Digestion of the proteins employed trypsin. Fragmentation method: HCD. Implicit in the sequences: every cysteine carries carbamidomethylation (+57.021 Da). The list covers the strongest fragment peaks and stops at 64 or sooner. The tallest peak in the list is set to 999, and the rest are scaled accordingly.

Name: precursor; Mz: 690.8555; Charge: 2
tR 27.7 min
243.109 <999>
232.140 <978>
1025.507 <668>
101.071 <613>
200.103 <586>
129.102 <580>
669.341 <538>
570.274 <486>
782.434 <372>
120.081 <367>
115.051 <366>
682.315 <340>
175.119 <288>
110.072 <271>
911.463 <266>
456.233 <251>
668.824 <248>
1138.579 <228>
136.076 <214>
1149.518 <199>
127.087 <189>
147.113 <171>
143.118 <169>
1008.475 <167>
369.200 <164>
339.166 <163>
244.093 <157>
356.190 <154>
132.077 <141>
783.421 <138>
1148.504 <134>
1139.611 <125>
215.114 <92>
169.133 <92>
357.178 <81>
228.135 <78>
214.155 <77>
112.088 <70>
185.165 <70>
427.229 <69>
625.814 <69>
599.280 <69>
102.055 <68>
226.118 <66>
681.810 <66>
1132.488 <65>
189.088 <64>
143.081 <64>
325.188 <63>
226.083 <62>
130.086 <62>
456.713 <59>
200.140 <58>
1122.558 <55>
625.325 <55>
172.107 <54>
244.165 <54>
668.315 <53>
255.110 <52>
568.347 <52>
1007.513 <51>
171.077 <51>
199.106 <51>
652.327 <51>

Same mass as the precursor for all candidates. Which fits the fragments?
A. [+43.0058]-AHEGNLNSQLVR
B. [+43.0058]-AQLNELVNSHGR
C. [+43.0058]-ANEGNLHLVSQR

B, that is, [+43.0058]-AQLNELVNSHGR. Counting the matched b and y ions gives 2 for A, 14 for B and 2 for C.

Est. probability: 99%
Identified fragments: 101.07: imm Q | 102.06: imm E | 110.07: imm H | 112.09: imm R-NH3 | 115.05: b1 | 175.12: y1 | 200.14: internal LN-CO | 215.11: a2 | 226.08: b2-NH3 | 228.14: internal LN | 232.14: y2 | 243.11: b2 | 244.09: internal NE | 339.17: b3-NH3 | 356.19: b3 | 357.18: internal LNE | 369.20: y3 | 456.23: y4 | 570.27: y5 | 599.28: b5 | 625.33: y11-NH3^2 | 652.33: y6-NH3 | 669.34: y6 | 782.43: y7 | 911.46: y8 | 1007.51: y9-H2O | 1008.48: y9-NH3 | 1025.51: y9 | 1138.58: y10